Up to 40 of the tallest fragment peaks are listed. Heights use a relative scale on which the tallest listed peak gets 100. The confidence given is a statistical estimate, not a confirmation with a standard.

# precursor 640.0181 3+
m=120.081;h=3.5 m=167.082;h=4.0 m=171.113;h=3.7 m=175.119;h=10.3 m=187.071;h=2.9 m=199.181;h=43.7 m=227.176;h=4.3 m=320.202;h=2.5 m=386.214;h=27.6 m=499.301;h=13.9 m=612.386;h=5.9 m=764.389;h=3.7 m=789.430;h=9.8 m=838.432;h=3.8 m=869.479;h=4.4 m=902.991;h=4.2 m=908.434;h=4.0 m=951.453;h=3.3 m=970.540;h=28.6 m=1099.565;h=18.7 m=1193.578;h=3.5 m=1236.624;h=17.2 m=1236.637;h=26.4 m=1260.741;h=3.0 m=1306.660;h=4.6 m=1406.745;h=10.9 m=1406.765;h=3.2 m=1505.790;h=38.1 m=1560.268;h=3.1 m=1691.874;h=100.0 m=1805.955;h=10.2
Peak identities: internal AV 171.11; y1 175.12; internal N(deam)A 187.07; a2 199.18; b2 227.18; y3 386.21; y4 499.30; y5 612.39; y7 869.48; y16²⁺ 902.99; y8 970.54; y9 1099.57; y10 1236.64; b12 1306.66; y12 1406.75; y13 1505.79; y15 1691.87
Likeliest peptide: LLN(deam)AVGLHETQEILPNR
Assignment confidence: more likely than not, 80%
Observed mass: 1917.032 Da

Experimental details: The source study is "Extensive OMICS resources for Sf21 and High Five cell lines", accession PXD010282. The study's record names Spodoptera frugiperda and Trichoplusia ni. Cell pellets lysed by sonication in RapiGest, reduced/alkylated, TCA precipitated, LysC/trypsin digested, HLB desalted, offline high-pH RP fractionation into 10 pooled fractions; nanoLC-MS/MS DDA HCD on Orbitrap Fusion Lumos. Sample conditions: strain: High Five; material: cells; extract: tryptic peptides, high pH reversed-phase prefractionated; method: MaxQuant Andromeda peak list, HCD FTMS. Digest: trypsin. Fragment m/z values are singly charged equivalents where a charge could be assigned, and as recorded otherwise.